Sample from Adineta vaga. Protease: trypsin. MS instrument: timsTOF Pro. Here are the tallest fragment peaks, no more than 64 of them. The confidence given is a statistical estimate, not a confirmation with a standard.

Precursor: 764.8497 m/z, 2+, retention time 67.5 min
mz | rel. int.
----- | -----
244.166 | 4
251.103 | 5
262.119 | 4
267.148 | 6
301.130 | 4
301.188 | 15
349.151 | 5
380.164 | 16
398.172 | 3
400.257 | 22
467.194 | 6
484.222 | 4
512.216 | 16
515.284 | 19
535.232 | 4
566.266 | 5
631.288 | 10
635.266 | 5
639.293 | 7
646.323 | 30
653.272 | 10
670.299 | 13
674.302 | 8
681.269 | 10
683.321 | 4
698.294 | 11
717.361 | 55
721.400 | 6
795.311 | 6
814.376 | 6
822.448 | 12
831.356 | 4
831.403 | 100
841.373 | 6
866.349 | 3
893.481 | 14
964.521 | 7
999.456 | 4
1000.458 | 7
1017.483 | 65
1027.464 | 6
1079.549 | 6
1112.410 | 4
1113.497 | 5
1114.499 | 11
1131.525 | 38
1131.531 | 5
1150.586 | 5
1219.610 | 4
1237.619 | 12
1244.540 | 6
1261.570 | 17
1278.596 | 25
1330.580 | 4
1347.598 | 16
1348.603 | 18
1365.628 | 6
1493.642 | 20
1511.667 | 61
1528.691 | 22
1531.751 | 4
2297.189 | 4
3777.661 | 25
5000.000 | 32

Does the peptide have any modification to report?
No, none.

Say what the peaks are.
y2+ +PK (244.17), y3+ +G (301.19), y4+ +V (400.26), y5+ +D (515.28), y6+ +M (646.32), y7+ +A (717.36), y8+ +N (831.40), y9+ +W (1017.48), y10+ +N (1131.53), y10++ (566.27), y11+ +F (1278.60), y12+ +S (1365.63), y12++ (683.32), b2+ +YS (251.10), b3+ +F (398.17), b4+ +N (512.22), b5+ +W (698.29), y8-NH3+ (814.38), y9-NH3+ (1000.46), y10-NH3+ (1114.50), y11-NH3+ (1261.57), y11-NH3++ (631.29), y12-NH3+ (1348.60), b3-H2O+ (380.16), b5-NH3+ (681.27), b6-NH3+ (795.31), b7-NH3+ (866.35), b9-NH3+ (1112.41), a4+ (484.22), a5+ (670.30), p+ (1528.69), FN internal (262.12), NW internal (301.13), SFN internal (349.15), SFNW internal (535.23)

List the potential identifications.
YSFNWNAMDVGPK (0.99)

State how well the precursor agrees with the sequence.
We calculate m/z 764.8481, so the error is +2.1 ppm.

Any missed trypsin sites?
Missed sites: 0.

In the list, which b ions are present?
b2, b3, b4 and b5.

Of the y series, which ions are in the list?
y2, y3, y4, y5, y6, y7, y8, y9, y10, y11 and y12.